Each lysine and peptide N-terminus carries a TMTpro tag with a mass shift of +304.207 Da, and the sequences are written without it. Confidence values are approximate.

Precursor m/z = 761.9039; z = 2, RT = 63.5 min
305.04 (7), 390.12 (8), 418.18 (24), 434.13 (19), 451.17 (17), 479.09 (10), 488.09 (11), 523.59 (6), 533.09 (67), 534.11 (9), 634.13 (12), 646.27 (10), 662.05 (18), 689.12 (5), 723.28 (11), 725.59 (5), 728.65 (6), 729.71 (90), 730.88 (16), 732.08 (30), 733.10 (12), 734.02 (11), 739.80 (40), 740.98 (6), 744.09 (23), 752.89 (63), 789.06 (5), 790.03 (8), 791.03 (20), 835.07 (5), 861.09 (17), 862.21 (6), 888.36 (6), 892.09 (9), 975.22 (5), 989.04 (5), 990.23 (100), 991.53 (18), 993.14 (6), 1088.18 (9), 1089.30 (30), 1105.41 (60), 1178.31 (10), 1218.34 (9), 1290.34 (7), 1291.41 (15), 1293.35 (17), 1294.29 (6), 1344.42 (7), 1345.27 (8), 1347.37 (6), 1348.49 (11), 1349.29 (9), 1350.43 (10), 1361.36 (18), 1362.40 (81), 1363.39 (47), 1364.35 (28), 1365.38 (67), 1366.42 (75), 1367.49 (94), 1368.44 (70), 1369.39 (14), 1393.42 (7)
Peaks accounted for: {"a1": 390.12, "b1": 418.18, "b2": 533.09, "b2 M+1": 534.11, "a3": 634.13, "b3": 662.05, "y7": 732.08, "y7 M+1": 733.10, "prec-H2O++": 752.89, "b4": 791.03, "y8": 861.09, "y8 M+1": 862.21, "b5": 892.09, "b6-H2O": 975.22, "y9": 990.23, "b6": 993.14, "y10-NH3": 1088.18, "y10": 1105.41, "b8": 1178.31, "b9": 1291.41, "b10": 1348.49, "b10 M+1": 1349.29}
Candidate peptides:
#1 IDEETTANIGR [confident, 99%]
PTMs: only the fixed ones | Formula: C57[13C]7H108N16[15N]2O24 | Error: -1.8 ppm

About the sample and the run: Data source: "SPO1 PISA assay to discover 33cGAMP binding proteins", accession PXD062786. The biological material was derived from Bacillus phage SPO1. Sample details: material: phage-infected cell lysate; extract: soluble protein after heat treatment (PISA); multiplexed conditions: buffer control, 3′3′-cGAMP 200 µM, 3′3′-cGG 200 µM; heat gradient 48–58 °C. For digestion, trypsin was used. Instrument: Orbitrap Eclipse, CID. Fragment tolerance: 0.5 m/z.